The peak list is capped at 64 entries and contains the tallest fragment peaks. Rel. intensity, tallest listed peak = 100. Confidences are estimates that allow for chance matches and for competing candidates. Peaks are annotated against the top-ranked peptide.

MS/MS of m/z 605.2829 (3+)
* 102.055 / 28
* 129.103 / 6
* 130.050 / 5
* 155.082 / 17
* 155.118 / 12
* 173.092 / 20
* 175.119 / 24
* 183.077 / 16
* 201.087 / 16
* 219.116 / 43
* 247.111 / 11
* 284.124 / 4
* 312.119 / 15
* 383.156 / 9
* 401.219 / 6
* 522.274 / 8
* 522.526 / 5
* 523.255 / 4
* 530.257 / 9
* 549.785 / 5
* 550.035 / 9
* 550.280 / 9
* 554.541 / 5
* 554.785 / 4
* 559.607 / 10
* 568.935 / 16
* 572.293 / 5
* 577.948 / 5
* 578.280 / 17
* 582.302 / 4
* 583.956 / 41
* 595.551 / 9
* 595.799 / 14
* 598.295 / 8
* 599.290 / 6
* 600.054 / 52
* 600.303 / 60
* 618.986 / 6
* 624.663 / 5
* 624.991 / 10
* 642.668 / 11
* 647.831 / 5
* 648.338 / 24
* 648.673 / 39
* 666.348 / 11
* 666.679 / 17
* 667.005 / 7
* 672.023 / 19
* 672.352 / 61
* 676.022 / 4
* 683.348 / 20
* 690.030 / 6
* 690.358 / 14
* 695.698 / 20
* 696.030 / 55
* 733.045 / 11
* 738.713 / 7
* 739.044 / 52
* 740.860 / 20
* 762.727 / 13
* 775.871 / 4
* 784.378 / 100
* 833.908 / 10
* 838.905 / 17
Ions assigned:
ion	m/z
y_1 +R	175.119
y_3 +PE	401.219
y_4 +E	530.257
y_9^2	598.295
y_10^2 +V	647.831
y_11^2 +A	683.348
y_12^2 +D	740.860
y_13^2 +S	784.378
y_13^3	523.255
y_14^2 +V	833.908
b_2 +M[+15.9949]V	247.111
y_13-NH3^2	775.871
a_2	219.116
parent-CH4SO^3	583.956
parent-H2O^3	599.290
imm. E	102.055
Likeliest peptide: M[+15.9949]VSDAVHKREDEPER [90%]
Mods: oxidation on M1
Precursor mass error: -8.6 ppm
Matched intensity: 31%
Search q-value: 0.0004
Neutral mass: 1812.827 Da

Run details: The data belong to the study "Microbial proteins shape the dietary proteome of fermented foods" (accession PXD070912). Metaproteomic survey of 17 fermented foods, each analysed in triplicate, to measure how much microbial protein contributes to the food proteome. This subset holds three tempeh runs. Conditions of this sample: material: tempeh; extract: SDS lysate, S-Trap tryptic peptides. The proteins had been digested by trypsin. Precursors were fragmented using HCD; instrument: Orbitrap Exploris 480.